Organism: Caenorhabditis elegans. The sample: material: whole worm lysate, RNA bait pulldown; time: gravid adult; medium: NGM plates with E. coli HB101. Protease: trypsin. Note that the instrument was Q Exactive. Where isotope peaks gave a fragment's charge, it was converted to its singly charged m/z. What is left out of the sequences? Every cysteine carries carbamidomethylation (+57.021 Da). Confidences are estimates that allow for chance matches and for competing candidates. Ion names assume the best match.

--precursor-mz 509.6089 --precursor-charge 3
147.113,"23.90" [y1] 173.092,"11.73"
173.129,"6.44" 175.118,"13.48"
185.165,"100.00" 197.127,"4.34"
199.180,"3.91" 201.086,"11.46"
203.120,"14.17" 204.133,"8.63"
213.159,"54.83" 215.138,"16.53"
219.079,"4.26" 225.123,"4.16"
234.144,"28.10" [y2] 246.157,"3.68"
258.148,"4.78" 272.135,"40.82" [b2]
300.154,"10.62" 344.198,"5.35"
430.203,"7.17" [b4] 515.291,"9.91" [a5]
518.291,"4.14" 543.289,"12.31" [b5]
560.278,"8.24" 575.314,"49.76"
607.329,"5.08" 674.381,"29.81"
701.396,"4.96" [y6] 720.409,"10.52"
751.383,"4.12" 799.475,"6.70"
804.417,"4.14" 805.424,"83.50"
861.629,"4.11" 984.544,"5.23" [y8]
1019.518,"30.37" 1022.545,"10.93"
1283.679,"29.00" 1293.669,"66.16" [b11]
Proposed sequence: RN[Deamidated]GTLPWVRPDSK
Estimated confidence: good, 95%
Theoretical neutral mass: 1525.8001 Da
Explained intensity: 26%
Bonds covered: 6 of 12
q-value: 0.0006
Protein match: Probable S-adenosylmethionine synthase 1 (sams-1, O17680)
Location: 156-168
Taxon: Caenorhabditis elegans
Precursor neutral mass: 1525.805 Da
Stretches of unproven order: R1-N2, G3-T4, P6-W7, V8-D11